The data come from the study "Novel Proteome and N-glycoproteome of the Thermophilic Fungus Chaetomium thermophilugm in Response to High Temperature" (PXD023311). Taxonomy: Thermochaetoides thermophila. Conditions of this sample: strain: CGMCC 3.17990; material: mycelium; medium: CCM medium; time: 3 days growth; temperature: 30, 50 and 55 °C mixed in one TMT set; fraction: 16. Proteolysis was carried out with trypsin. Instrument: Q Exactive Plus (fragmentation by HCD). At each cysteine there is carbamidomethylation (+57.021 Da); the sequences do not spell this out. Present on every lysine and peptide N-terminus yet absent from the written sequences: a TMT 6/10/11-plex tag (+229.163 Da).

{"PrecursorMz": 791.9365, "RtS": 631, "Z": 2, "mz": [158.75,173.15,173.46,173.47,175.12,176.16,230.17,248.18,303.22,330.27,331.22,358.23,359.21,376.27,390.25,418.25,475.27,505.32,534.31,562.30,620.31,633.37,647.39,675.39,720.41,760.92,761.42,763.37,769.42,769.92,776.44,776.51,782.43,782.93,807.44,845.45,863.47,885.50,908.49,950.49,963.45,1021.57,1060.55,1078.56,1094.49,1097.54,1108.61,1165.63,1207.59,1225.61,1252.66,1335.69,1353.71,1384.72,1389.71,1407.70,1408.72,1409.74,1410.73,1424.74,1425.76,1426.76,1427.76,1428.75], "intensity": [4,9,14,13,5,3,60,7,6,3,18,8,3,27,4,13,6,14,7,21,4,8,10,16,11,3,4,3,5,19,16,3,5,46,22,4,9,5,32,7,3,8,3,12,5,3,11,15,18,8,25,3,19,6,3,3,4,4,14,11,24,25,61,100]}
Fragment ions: 376.27 y1 +K | 505.32 y2 +E | 633.37 y3 +Q | 720.41 y4 +S | 807.44 y5 +S | 908.49 y6 +T | 1021.57 y7 +I | 1108.61 y8 +S | 1165.63 y9 +G | 1252.66 y10 +S | 331.22 b1 +T | 418.25 b2 +S | 475.27 b3 +G | 562.30 b4 +S | 675.39 b5 +I | 776.44 b6 +T | 863.47 b7 +S | 950.49 b8 +S | 1078.56 b9 +Q | 1207.59 b10 +E | 845.45 b7-H2O | 1060.55 b9-H2O | 303.22 a1 | 390.25 a2 | 534.31 a4 | 647.39 a5 | 782.93 prec-H2O++ | 230.17 whole tag
Candidates, best first:
#1 TSGSITSSQEK, probability 99%
Molecular formula: C60[13C]8H117N15[15N]2O25; Precursor mass error: -2.0 ppm; Backbone bonds with an ion: 10 of 10; Source protein: non-specific serine/threonine protein kinase (CTHT_0073340, G0SHT9); Location: 841-851; Taxon: Chaetomium thermophilum; Precursor neutral mass: 1581.858 Da